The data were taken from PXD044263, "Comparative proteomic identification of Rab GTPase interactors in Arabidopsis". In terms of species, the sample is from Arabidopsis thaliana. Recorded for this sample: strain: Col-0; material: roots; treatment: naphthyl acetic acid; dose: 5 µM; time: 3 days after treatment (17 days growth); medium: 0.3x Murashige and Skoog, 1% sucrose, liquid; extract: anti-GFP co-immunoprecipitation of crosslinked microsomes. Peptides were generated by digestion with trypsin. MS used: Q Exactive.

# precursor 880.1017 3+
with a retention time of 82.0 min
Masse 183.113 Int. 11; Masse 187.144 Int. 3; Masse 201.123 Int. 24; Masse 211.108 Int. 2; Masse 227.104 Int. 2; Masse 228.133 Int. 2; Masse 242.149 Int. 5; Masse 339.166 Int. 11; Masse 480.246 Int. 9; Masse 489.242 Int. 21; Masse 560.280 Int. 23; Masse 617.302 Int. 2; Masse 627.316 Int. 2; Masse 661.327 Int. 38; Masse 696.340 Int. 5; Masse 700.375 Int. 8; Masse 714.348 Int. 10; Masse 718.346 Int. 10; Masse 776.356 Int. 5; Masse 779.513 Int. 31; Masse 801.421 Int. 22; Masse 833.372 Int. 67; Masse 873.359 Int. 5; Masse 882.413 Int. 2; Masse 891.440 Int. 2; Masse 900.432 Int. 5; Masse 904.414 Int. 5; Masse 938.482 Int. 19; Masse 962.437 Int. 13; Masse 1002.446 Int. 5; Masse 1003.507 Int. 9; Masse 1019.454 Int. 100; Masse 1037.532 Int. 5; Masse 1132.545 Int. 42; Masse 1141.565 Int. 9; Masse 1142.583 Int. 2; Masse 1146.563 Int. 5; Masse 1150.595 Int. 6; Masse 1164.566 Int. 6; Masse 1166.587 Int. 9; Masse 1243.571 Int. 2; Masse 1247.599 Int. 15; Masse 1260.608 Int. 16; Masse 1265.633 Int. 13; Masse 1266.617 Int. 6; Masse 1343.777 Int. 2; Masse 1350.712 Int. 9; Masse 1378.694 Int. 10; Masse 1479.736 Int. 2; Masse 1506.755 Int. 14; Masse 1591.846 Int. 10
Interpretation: EVQFEDRLFTLQIWD[Carbamidomethyl]TAGQER
Probability correct: 75%
Annotated peaks:
ion	m/z
a2	201.123
b2-H2O	211.108
internal VQ	228.133
internal LQ	242.149
b3-H2O	339.166
y4	489.242
y5	560.280
y6	661.327
b13-H2O 2+	801.421
y7	833.372
b7	904.414
y16 2+	1003.507
y8	1019.454
y9	1132.545
y18 2+	1141.565
b9-H2O	1146.563
b9	1164.566
y10-NH3	1243.571
b10-H2O	1247.599
y10	1260.608
b10	1265.633
a11	1350.712
b11	1378.694
b12	1506.755